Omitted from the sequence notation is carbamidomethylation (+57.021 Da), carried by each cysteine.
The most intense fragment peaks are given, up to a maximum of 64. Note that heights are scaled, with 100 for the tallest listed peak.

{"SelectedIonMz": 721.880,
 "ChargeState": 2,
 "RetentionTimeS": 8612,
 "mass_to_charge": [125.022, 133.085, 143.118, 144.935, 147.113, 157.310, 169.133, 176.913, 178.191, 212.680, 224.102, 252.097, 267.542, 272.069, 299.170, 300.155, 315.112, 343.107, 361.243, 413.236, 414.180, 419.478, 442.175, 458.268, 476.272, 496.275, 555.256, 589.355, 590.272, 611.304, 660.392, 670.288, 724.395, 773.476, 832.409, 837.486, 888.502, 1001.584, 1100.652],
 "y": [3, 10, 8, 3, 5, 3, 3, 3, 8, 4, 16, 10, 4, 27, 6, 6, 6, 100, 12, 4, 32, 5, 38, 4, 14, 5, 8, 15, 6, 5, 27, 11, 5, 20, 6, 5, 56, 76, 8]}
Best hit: (pyro)-QCAVLDLALDTIK
How sure: confident, 99%
Mods: cyclisation to pyroglutamate on the N-terminus; Elemental formula: C63H107N15O21S; Share of listed intensity explained: 79%; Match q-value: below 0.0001; Protein: Protein unc-13 homolog B (UNC13B, O14795); Location: 1351-1363; Protein's organism: Homo sapiens; Precursor neutral mass: 1441.745 Da; Residues the ladder does not order: Q1-C2, T11-I12
Fragment annotation:
* 147.113 = y1
* 272.069 = b2
* 300.155 = int. DLA
* 315.112 = a3
* 343.107 = b3
* 361.243 = y3
* 413.236 = int. LDLA
* 414.180 = a4
* 442.175 = b4
* 476.272 = y4
* 555.256 = b5
* 589.355 = y5
* 660.392 = y6
* 670.288 = b6
* 773.476 = y7
* 888.502 = y8
* 1001.584 = y9
* 1100.652 = y10

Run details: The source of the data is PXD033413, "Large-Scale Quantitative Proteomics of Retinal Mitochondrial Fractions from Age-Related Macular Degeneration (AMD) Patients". The sample under study is from Homo sapiens. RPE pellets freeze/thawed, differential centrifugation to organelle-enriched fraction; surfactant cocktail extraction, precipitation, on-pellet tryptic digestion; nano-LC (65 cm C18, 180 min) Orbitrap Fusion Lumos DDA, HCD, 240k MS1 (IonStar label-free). Proteins were subjected to digestion with trypsin. The peptides were measured on Orbitrap Fusion Lumos.